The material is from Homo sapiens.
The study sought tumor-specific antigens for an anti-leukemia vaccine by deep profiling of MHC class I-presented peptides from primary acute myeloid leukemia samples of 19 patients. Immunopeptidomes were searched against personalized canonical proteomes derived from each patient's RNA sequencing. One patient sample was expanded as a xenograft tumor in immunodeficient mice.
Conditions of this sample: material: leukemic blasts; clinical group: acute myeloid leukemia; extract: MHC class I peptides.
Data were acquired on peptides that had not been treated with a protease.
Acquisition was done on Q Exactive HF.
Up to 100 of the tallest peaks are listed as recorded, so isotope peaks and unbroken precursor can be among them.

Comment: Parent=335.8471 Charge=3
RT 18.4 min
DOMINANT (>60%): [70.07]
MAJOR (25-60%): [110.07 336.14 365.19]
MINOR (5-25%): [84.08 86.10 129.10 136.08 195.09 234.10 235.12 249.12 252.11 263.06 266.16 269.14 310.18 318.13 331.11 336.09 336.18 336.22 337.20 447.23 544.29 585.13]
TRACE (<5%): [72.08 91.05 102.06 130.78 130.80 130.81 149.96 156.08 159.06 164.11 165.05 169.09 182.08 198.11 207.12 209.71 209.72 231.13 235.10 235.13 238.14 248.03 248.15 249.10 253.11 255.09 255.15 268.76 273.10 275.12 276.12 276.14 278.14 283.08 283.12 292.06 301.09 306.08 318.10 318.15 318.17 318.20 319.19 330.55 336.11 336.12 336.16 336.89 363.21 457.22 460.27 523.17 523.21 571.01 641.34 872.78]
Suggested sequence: HGGIPPHKY (prob. 99%)
Modifications: none
Bonds covered: 7 of 8
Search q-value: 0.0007
Source protein: Ubiquitin carboxyl-terminal hydrolase 20 (USP20, Q9Y2K6)
Residues: 738-746
Organism: Homo sapiens
Order taken from the database: H1-G2
What each peak is: 70.07 is imm(P), 84.08 is imm(K-NH3), 86.10 is imm(L/I), 110.07 is imm(H), 136.08 is imm(Y), 182.08 is y1+, 195.09 is b2+, 207.12 is int PH-CO, 234.10 is b3-H2O+, 235.10 is b3-H2O+ 13C, 235.12 is int PH, 252.11 is b3+, 253.11 is b3+ 13C, 266.16 is int HK, 310.18 is y2+, 337.20 is a4+, 363.21 is int PHK, 365.19 is b4+, 447.23 is y3+, 460.27 is int PPHK, 544.29 is y4+, 641.34 is y5+